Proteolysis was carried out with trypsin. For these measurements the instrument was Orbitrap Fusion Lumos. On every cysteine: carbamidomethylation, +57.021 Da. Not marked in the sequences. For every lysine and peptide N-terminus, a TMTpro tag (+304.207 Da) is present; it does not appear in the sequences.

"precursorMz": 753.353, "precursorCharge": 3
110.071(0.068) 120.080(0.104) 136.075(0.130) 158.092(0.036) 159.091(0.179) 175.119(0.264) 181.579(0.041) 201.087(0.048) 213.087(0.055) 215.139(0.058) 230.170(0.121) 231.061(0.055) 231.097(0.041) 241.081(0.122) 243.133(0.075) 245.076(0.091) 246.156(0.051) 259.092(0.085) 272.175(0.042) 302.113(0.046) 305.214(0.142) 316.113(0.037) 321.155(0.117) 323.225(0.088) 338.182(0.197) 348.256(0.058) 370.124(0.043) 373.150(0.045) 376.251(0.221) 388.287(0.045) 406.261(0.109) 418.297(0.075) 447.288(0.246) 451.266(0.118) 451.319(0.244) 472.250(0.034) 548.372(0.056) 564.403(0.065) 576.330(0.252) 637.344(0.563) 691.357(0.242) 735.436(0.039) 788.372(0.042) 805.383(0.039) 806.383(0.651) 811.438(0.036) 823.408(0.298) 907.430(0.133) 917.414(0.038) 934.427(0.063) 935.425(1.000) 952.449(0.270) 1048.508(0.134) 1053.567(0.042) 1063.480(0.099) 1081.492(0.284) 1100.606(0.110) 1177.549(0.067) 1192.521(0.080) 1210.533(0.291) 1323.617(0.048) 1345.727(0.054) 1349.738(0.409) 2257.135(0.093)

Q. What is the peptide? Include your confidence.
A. AAEDDELEEEADWIYR
Reliability: 99%
Other candidates: n/a

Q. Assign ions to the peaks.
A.
136.075	immonium Y
158.092	y1-NH3+
159.091	immonium W
175.119	y1+
201.087	internal AE
215.139	internal EL-CO
231.061	internal DD
231.097	internal EE-CO
241.081	internal EE-H2O
243.133	internal EL
245.076	internal ED
259.092	internal EE
302.113	internal DW
305.214	whole tag
316.113	internal AED
321.155	y2-NH3+
338.182	y2+
348.256	a1+
373.150	internal ADW
376.251	b1+
447.288	b2+
451.266	y3+
576.330	b3+
637.344	y4+
691.357	b4+
788.372	b5-H2O+
806.383	b5+
823.408	y6+
907.430	a6+
917.414	b6-H2O+
935.425	b6+
952.449	y7+
1048.508	b7+
1063.480	y8-H2O+
1081.492	y8+
1177.549	b8+
1192.521	y9-H2O+
1210.533	y9+
1323.617	y10+

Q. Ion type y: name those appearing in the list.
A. y1, y2, y3, y4, y6, y7, y8, y9 and y10.

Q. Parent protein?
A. Transcription elongation factor SPT6 (Supt6h, Q62383), residues 307 to 322.